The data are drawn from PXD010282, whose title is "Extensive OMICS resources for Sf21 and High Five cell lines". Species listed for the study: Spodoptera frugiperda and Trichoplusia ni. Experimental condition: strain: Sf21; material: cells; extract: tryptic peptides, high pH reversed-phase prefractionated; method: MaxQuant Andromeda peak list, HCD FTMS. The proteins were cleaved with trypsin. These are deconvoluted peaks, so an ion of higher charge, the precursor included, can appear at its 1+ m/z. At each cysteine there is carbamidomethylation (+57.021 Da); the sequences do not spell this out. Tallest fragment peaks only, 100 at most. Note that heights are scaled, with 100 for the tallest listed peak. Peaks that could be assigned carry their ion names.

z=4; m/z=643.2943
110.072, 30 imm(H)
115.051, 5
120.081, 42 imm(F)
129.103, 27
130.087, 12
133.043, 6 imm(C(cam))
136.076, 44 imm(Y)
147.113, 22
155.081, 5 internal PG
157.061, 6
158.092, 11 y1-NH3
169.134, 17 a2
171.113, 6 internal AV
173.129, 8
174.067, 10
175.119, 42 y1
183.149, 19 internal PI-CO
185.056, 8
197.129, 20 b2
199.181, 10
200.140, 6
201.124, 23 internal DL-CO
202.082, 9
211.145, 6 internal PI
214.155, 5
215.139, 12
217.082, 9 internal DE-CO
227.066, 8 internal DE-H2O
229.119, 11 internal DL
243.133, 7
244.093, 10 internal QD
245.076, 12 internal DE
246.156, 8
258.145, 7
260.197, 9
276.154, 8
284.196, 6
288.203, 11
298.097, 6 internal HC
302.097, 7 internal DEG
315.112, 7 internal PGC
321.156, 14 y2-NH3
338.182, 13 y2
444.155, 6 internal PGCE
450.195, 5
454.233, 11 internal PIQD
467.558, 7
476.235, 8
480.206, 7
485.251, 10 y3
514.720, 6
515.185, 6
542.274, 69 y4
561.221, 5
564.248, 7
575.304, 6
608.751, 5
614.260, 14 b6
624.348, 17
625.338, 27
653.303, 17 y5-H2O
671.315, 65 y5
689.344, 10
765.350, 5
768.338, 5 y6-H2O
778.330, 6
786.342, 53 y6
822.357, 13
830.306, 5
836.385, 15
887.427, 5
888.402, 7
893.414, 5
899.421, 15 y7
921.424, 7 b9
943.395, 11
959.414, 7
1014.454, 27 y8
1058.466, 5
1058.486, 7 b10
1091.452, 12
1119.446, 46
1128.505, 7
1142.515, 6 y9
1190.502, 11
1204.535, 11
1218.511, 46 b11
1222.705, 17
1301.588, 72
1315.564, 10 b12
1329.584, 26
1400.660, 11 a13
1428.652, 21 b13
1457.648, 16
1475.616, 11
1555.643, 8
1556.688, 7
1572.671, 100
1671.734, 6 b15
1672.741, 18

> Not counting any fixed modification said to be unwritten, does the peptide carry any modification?
No.

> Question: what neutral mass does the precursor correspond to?
By the relation M = (m/z − 1.00728) × 4, M is 2569.148 Da.

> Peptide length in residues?
The peptide is 22 residues long.

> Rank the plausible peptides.
VPGCEAVAHHCPIQDLDEGFYR
Posterior probability: 0.99

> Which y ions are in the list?
y1, y2, y3, y4, y5, y6, y7, y8 and y9.

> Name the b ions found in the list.
b2, b6, b9, b10, b11, b12, b13 and b15.